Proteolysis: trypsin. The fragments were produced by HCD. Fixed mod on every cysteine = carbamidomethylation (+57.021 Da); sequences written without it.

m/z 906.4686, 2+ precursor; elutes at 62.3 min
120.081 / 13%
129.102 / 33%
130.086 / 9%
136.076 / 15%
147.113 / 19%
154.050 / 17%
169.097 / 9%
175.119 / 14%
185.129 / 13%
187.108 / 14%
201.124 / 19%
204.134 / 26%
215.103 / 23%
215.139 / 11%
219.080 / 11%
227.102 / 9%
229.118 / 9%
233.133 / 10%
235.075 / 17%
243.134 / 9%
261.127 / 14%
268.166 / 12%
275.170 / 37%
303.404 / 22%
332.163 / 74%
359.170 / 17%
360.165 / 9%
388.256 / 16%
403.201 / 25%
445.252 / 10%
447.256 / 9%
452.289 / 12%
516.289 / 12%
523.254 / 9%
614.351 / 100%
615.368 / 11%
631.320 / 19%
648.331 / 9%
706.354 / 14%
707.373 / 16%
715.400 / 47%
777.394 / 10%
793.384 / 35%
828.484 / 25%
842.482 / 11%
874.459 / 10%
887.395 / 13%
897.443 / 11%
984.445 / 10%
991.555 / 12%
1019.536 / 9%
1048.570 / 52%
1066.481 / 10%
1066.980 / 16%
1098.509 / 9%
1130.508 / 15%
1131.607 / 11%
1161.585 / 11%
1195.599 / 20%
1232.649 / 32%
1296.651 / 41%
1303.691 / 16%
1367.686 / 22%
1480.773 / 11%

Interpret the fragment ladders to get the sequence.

The 2+ precursor at m/z 906.4686 corresponds to a neutral mass of 1810.923 Da.

y-ion series, C-terminus onward, starting at 19.018 (water plus a proton):
y1 147.113: +128.095 = K
y2 204.134: +57.021 = G
y3 275.170: +71.036 = A
y4 388.256: +113.086 = L/I
y6 614.351: +226.095 = tentatively E + P, order unknown
y7 715.400: +101.049 = T
y8 828.484: +113.084 = L/I
y9 991.555: +163.071 = Y
y10 1048.570: +57.015 = G
y11 1195.599: +147.029 = M(+15.99)
y12 1296.651: +101.052 = T
y13 1367.686: +71.035 = A
y14 1480.773: +113.087 = L/I
From the last y ion to the whole peptide (MH+): 331.16 = a stretch that the mass alone does not identify

The b ladder begins at 1.007 (a proton) and is read from the N-terminus:
b2 185.129: +184.122 = tentatively A + L/I, order unknown
b3 332.163: +147.034 = M(+15.99)
b4 445.252: +113.089 = L/I
b5 516.289: +71.037 = A
b? 984.445: +468.156 = a stretch that the mass alone does not identify

The steps fix <184.122>M(ox)LATM(ox)GYLT<226.095>LAGK, where a mass stands for residues that they leave open. L stands for leucine or isoleucine, which have the same mass.

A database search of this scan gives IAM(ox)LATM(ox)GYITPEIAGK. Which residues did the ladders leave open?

Gap 184.122 -> IA (184.121)
Gap 226.095 -> PE (226.095)
The whole peptide comes to 1810.921 Da, against 1810.923 measured.

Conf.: very high
Explained peaks: 614.351: y6, 332.163: b3, 1048.570: y10, 715.400: y7, 1296.651: y12, 275.170: y3, 129.102: y1-H2O, 1232.649: y12-CH4SO, 204.134: y2, 403.201: AM(ox)LA internal, 828.484: y8, 1367.686: y13, 1195.599: y11, 147.113: y1, 388.256: y4, 1303.691: y13-CH4SO, 136.076: immonium Y, 261.127: M(ox)L internal, 187.108: y2-NH3, 185.129: b2, 991.555: y9, 516.289: b5, 452.289: b5-CH4SO, 268.166: b3-CH4SO, 1131.607: y11-CH4SO, 215.139: IT internal, 219.080: AM(ox) internal, 1480.773: y14, 984.445: b9, 445.252: b4, 233.133: M(ox)L-CO internal, 243.134: EI internal, 130.086: y1-NH3, 227.102: PE internal